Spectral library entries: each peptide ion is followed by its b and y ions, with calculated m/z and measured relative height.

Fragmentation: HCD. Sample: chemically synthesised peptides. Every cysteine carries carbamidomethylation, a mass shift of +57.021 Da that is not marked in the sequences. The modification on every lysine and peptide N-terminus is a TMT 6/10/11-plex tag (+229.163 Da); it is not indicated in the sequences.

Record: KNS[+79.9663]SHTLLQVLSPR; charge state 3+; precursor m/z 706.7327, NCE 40
175.119 <93> <y1>
272.172 <65> <y2>
294.218 <27> <b1^2>
351.239 <38> <b2^2>
359.204 <44> <y3>
472.288 <44> <y4>
571.356 <59> <y5>
587.428 <19> <b1>
699.415 <100> <y6>
774.421 <12> <b9^2>
812.499 <93> <y7>
925.583 <79> <y8>
1026.631 <71> <y9>
1163.690 <17> <y10>
1250.722 <13> <y11>

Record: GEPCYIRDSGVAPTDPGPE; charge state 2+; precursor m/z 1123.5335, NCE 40
148.060 <3> <y1>
245.113 <100> <y2>
287.192 <20> <b1>
302.135 <38> <y3>
399.187 <38> <y4>
416.234 <54> <b2>
513.287 <3> <b3>
514.214 <3> <y5>
673.318 <18> <b4>
682.827 <11> <b10^2>
712.315 <2> <y7>
732.361 <12> <b11^2>
767.880 <9> <b12^2>
783.352 <1> <y8>
816.406 <3> <b13^2>
836.381 <19> <b5>
866.930 <3> <b14^2>
915.920 <2> <y17^2>
924.443 <23> <b15^2>
949.465 <10> <b6>
1105.566 <2> <b7>
1220.593 <3> <b8>
1364.647 <1> <b10>

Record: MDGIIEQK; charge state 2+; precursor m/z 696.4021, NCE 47
361.211 <35> <b1>
376.276 <42> <y1>
476.238 <100> <b2>
504.334 <24> <y2>
533.259 <98> <b3>
633.377 <15> <y3>
646.343 <47> <b4>
746.461 <8> <y4>
759.427 <12> <b5>
888.470 <7> <b6>
916.567 <3> <y6>

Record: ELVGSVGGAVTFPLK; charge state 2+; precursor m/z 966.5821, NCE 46
359.213 <100> <b1>
376.276 <37> <y1>
472.297 <55> <b2>
489.360 <6> <y2>
571.365 <21> <b3>
586.413 <32> <y3>
628.387 <17> <b4>
715.419 <19> <b5>
733.481 <5> <y4>
814.487 <5> <b6>
834.529 <2> <y5>
871.509 <5> <b7>
928.530 <8> <b8>
999.567 <6> <b9>
1098.636 <1> <b10>

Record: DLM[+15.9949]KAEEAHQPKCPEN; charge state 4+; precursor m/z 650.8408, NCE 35
133.061 <7> <y1>
262.103 <3> <y2>
345.197 <22> <b1>
359.156 <33> <y3>
458.281 <5> <b2>
481.791 <11> <b4^2>
487.252 <24> <y6^2>
500.602 <27> <b9^3>
517.309 <11> <b5^2>
519.187 <14> <y4>
543.289 <51> <b10^3>
551.282 <7> <y7^2>
581.831 <17> <b6^2>
619.811 <6> <y8^2>
646.352 <79> <b7^2>
655.330 <7> <y9^2>
666.016 <2> <y13^3>
681.871 <100> <b8^2>
694.726 <10> <b12^3>
748.069 <5> <b13^3>
750.400 <38> <b9^2>
814.429 <11> <b10^2>
876.445 <6> <y5>
973.497 <78> <y6>
1101.556 <4> <y7>
1362.734 <2> <b8>

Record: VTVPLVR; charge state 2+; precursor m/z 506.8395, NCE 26
175.119 <100> <y1>
274.187 <3> <y2>
329.239 <36> <b1>
430.286 <10> <b2>
484.324 <19> <y4>
529.355 <57> <b3>
583.393 <7> <y5>
626.407 <2> <b4>
684.440 <47> <y6>
739.492 <60> <b5>
838.560 <54> <b6>

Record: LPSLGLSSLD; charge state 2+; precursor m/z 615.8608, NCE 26
247.129 <22> <y2>
334.161 <6> <y3>
343.254 <9> <b1>
421.193 <6> <y4>
527.339 <7> <b3>
534.277 <1> <y5>
591.298 <1> <y6>
640.423 <21> <b4>
697.445 <100> <b5>
810.529 <49> <b6>
888.467 <3> <y9>
897.561 <33> <b7>
984.593 <49> <b8>

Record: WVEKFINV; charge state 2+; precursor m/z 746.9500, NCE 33
232.129 <5> <y2>
345.213 <2> <y3>
416.250 <26> <b1>
501.313 <23> <b4^2>
515.318 <15> <b2>
574.847 <58> <b5^2>
631.389 <100> <b6^2>
644.361 <14> <b3>
688.411 <72> <b7^2>
849.540 <13> <y5>
978.582 <13> <y6>
1077.651 <22> <y7>
1148.687 <2> <b5>
1261.771 <2> <b6>

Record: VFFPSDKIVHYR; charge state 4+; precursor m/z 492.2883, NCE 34
175.119 <8> <y1>
238.124 <6> <y3^2>
287.658 <3> <y4^2>
329.239 <29> <b1>
338.182 <6> <y2>
348.889 <4> <y6^3>
448.593 <21> <y9^3>
475.241 <32> <y3>
476.307 <100> <b2>
522.829 <23> <y6^2>
574.310 <21> <y4>
580.343 <25> <y7^2>
623.375 <57> <b3>
623.859 <64> <y8^2>
640.376 <28> <b7^2>
672.385 <92> <y9^2>
687.394 <6> <y5>
696.918 <9> <b8^2>
745.919 <1> <y10^2>
746.452 <3> <b9^2>
922.487 <3> <b6>

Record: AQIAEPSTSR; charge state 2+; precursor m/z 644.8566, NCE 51
175.119 <55> <y1>
262.151 <11> <y2>
274.145 <6> <y5^2>
301.207 <60> <b1>
363.199 <5> <y3>
429.266 <100> <b2>
450.231 <4> <y4>
542.350 <48> <b3>
547.283 <42> <y5>
613.387 <33> <b4>
676.326 <1> <y6>
742.430 <15> <b5>
747.363 <5> <y7>
860.447 <2> <y8>
988.506 <1> <y9>

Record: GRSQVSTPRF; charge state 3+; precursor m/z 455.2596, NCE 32
166.086 <29> <y1>
222.150 <18> <b2^2>
265.666 <13> <b3^2>
329.695 <13> <b4^2>
379.230 <4> <b5^2>
419.240 <35> <y3>
422.746 <20> <b6^2>
473.269 <73> <b7^2>
520.288 <18> <y4>
521.796 <9> <b8^2>
607.320 <100> <y5>
706.388 <33> <y6>
834.447 <7> <y7>
921.479 <7> <y8>
945.531 <4> <b7>

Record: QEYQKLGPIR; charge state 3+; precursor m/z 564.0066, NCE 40
175.119 <100> <y1>
288.203 <2> <y2>
358.229 <30> <b1>
385.256 <10> <y3>
442.277 <25> <y4>
456.813 <5> <y6^2>
487.271 <43> <b2>
520.843 <5> <y7^2>
555.361 <17> <y5>
568.329 <70> <b5^2>
602.374 <22> <y8^2>
624.871 <24> <b6^2>
650.335 <19> <b3>
653.382 <73> <b7^2>
666.896 <19> <y9^2>
701.908 <5> <b8^2>
758.450 <27> <b9^2>
778.393 <17> <b4>
912.619 <3> <y6>
1040.678 <3> <y7>
1203.741 <3> <y8>
1305.757 <5> <b7>
1332.784 <6> <y9>

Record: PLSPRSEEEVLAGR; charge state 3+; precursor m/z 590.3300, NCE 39
175.119 <77> <y1>
232.140 <17> <y2>
303.178 <30> <y3>
327.223 <3> <b1>
390.750 <29> <b5^2>
416.262 <43> <y4>
434.266 <4> <b6^2>
440.307 <41> <b2>
498.787 <16> <b7^2>
515.330 <50> <y5>
527.339 <76> <b3>
563.309 <31> <b8^2>
573.299 <3> <y10^2>
621.826 <20> <y11^2>
624.392 <2> <b4>
627.830 <100> <b9^2>
644.373 <40> <y6>
665.341 <11> <y12^2>
677.364 <63> <b10^2>
721.884 <10> <y13^2>
733.906 <33> <b11^2>
769.425 <16> <b12^2>
773.415 <29> <y7>
797.936 <30> <b13^2>
902.458 <10> <y8>
989.490 <24> <y9>
1254.653 <2> <b9>